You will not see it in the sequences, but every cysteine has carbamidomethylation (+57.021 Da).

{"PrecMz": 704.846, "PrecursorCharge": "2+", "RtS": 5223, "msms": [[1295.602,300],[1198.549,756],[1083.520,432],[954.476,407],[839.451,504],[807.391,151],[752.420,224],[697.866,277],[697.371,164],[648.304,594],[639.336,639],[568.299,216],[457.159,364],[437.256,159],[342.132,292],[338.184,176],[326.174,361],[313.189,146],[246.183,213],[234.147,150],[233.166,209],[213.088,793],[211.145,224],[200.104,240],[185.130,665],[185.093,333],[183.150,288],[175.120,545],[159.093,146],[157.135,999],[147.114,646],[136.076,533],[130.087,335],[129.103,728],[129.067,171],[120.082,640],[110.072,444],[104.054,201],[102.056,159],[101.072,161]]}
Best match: IPDEDSIAMVYR
ID confidence: firm
Modified residues: none
Molecular formula: C61H97N15O21S
Theoretical neutral mass: 1407.6704 Da
Backbone bonds with an ion: 11 of 11
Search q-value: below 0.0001
Neutral mass: 1407.677 Da
Ions assigned:
102.056 imm. E
104.054 imm. M
136.076 imm. Y
157.135 internal-IA-CO
175.120 y1
183.150 a2
185.093 internal-PD-CO
185.130 internal-IA
211.145 b2
213.088 internal-PD
326.174 b3
338.184 y2
342.132 internal-PDE
437.256 y3
457.159 internal-PDED
568.299 y4
639.336 y5
648.304 y11++
752.420 y6
839.451 y7
954.476 y8
1083.520 y9
1198.549 y10
1295.602 y11

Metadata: Sampled organism(s): Candida albicans. The peptides come from proteins digested with trypsin. Instrument: LTQ Orbitrap Elite, HCD.